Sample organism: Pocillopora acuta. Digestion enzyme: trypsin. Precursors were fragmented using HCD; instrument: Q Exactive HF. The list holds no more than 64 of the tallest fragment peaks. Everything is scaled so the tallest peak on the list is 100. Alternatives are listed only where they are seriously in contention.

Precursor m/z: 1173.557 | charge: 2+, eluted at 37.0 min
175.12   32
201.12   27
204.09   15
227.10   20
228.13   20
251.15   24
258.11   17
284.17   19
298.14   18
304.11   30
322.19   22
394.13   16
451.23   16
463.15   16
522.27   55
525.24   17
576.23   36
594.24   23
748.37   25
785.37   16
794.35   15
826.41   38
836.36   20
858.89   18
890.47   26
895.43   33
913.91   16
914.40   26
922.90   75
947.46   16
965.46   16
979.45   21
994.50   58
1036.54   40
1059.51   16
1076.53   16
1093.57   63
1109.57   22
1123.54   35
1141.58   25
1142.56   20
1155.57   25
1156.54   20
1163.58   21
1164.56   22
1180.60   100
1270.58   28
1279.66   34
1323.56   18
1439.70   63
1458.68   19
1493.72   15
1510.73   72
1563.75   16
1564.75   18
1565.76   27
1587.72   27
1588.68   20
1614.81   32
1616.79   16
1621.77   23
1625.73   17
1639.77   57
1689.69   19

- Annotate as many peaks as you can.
  201.12 is a2+, 284.17 is y2+, 576.23 is b5-H2O+, 594.24 is b5+, 826.41 is y7+, 836.36 is b7+, 1036.54 is y9+, 1059.51 is y19++, 1076.53 is y10-NH3+, 1093.57 is y10+, 1163.58 is y11-NH3+, 1164.56 is precursor-H2O++, 1180.60 is y11+, 1279.66 is y12+, 1439.70 is y13+, 1493.72 is y14-NH3+, 1510.73 is y14+, 1621.77 is y15-H2O+, 1639.77 is y15+

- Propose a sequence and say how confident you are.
  IDYDSIEAC[Carbamidomethyl]VSGPLGNELEHK
Match confidence: very likely